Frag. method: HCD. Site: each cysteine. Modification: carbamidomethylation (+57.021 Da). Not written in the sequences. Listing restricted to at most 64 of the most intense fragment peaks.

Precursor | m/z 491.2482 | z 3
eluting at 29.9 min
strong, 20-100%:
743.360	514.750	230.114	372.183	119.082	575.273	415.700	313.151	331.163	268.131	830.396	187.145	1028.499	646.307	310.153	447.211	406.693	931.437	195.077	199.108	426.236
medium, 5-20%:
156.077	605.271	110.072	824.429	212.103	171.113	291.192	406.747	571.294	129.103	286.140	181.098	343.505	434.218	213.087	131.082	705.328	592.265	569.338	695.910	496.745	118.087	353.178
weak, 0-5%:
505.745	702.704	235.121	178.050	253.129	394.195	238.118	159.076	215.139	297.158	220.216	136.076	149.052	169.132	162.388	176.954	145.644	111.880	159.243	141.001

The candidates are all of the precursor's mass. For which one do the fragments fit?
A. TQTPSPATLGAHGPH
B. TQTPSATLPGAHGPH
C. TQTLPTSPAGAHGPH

Option C, TQTLPTSPAGAHGPH. b and y ions that find a matching peak: 8 for A, 8 for B and 16 for C.

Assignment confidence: 0.99
Peaks accounted for:
110.07: imm. H
156.08: y(1)
171.11: PT-CO internal
181.10: PT-H2O internal
187.15: TL-CO internal
199.11: PT internal
212.10: b(2)-H2O
213.09: b(2)-NH3
215.14: TL internal
230.11: b(2)
235.12: y(2)-H2O
253.13: y(2)
268.13: PTS-H2O internal
286.14: PTS internal
297.16: PAGA internal
310.15: y(3)
313.15: b(3)-H2O
331.16: b(3)
372.18: y(8)++
406.69: y(9)-H2O++
415.70: y(9)++
426.24: b(4)-H2O
434.22: PAGAH internal
447.21: y(4)
505.75: y(11)-H2O++
514.75: y(11)++
571.29: y(12)++
575.27: y(6)
646.31: y(7)
743.36: y(8)
830.40: y(9)
931.44: y(10)
1028.50: y(11)